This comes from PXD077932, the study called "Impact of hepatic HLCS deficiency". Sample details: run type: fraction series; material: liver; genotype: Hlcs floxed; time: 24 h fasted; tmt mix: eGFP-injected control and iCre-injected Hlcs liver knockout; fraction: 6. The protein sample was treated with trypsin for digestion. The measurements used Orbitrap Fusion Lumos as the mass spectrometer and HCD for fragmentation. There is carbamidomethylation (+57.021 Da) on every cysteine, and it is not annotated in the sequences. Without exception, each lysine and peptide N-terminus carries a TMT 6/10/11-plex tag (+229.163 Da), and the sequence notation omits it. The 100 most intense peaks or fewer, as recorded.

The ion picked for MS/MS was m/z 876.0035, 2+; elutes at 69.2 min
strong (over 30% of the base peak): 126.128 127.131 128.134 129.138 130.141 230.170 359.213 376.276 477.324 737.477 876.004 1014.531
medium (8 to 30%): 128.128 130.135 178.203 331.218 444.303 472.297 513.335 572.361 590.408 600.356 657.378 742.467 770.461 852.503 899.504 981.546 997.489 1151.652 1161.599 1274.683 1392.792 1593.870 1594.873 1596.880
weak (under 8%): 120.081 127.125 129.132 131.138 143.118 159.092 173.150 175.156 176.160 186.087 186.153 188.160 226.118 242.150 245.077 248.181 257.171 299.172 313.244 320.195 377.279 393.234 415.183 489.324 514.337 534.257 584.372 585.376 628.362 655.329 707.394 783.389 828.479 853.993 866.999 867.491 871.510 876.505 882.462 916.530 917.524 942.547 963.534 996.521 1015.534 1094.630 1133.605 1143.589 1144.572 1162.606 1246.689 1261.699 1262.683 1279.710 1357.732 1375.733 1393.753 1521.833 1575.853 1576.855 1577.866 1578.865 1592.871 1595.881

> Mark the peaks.
mz,ion
376.276,y1
477.324,y2
590.408,y3
737.477,y4
852.503,y5
981.546,y6
1094.630,y7
1151.652,y8
1279.710,y9
1392.792,y10
359.213,b1
472.297,b2
600.356,b3
657.378,b4
770.461,b5
899.504,b6
1014.531,b7
1161.599,b8
1274.683,b9
1375.733,b10
963.534,y6-18
1261.699,y9-18
1262.683,y9-17
996.521,b7-18
1143.589,b8-18
1144.572,b8-17
1357.732,b10-18
331.218,a1
444.303,a2
572.361,a3
742.467,a5
871.510,a6
1133.605,a8
1246.689,a9
866.999,parent-18^2
876.004,parent^2
186.087,internal QG
242.150,internal LQ
245.077,internal ED
299.172,internal LQG
415.183,internal GLED
120.081,imm(F)
230.170,cleaved tag
126.128,reporter ion
127.125,reporter ion
127.131,reporter ion
128.128,reporter ion
128.134,reporter ion
129.132,reporter ion
129.138,reporter ion
130.135,reporter ion
130.141,reporter ion
131.138,reporter ion
377.279,y1 13C
876.505,parent^2 13C
1015.534,b7 13C
1162.606,b8 13C

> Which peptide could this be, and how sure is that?
1. ELQGLEDFITK (prob. 99%)

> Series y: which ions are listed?
y1, y2, y3, y4, y5, y6, y7, y8, y9 and y10.

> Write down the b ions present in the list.
b1, b2, b3, b4, b5, b6, b7, b8, b9 and b10.

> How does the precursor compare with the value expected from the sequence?
Error in ppm: +0.3 (calculated m/z 876.0032).

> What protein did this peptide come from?
Cytochrome P450 2A4 (Cyp2a4, P15392), residues 240 to 250; it is shared, with other genes numbering 1.